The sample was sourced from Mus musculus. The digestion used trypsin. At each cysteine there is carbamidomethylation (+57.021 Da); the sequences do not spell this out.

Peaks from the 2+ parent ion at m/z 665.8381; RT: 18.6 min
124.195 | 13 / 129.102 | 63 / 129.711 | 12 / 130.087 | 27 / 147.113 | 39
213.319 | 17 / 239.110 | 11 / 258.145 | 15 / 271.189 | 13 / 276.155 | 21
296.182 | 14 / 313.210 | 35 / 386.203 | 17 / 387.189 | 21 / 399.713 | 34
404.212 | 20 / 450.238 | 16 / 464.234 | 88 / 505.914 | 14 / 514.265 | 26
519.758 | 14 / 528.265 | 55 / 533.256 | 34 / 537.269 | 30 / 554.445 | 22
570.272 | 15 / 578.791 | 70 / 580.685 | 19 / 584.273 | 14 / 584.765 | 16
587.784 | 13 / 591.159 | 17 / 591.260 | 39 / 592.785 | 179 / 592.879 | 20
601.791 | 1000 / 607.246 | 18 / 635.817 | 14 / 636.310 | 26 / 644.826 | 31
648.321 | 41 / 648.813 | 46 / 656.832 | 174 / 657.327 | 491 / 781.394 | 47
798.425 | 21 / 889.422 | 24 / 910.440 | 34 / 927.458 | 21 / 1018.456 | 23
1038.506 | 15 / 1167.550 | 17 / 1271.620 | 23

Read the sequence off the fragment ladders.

The precursor's neutral mass is 1329.662 Da, given m/z 665.8381 and charge 2+.

y ions in order from the C-terminus, measured from water plus a proton (19.018):
y1 147.113: +128.095 = K
y2 276.155: +129.042 = E
y3 404.212: +128.057 = Q
y4 533.256: +129.044 = E
y 889.422: +356.166 = a gap of unknown composition
y 1018.456: +129.034 = E
From: last y ion; to: whole peptide (MH+); difference: 312.21 = a gap consistent with R + R

b-ion ladder, read starting at the N-terminus, from a single proton (1.007):
b2 313.210: +312.203 = a gap consistent with R + R
b 798.425: +485.215 = a gap of unknown composition
b 927.458: +129.033 = E
Step from the last b ion to MH+ less water: 385.20 = a gap of unknown composition

Reading, N- to C-terminus: <gap 312.203>E<gap 356.166>EQEK (unresolved stretches are given as masses).

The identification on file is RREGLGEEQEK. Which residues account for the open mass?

The gap of 312.203 is RR, calculated 312.202.
The gap of 356.166 is GLGE, calculated 356.170.
Calculated mass 1329.664 Da; observed 1329.662 Da.

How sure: confident, 99%
Ions assigned: 657.33 [precursor-NH3++], 592.79 [b10++], 656.83 [precursor-H2O++], 464.23 [b8++], 578.79 [y10-H2O++], 129.10 [y1-H2O], 528.27 [b9++], 781.39 [b7-NH3], 147.11 [y1], 313.21 [b2], 533.26 [y4], 399.71 [b7++], 910.44 [b8-NH3], 130.09 [y1-NH3], 889.42 [y8], 1018.46 [y9], 927.46 [b8], 798.43 [b7], 387.19 [y3-NH3], 276.16 [y2], 404.21 [y3], 1167.55 [b10-NH3], 386.20 [y3-H2O], 258.15 [y2-H2O], 1038.51 [b9-NH3], 296.18 [b2-NH3], 519.76 [b9-NH3++], 584.27 [b10-NH3++], 587.78 [y10++]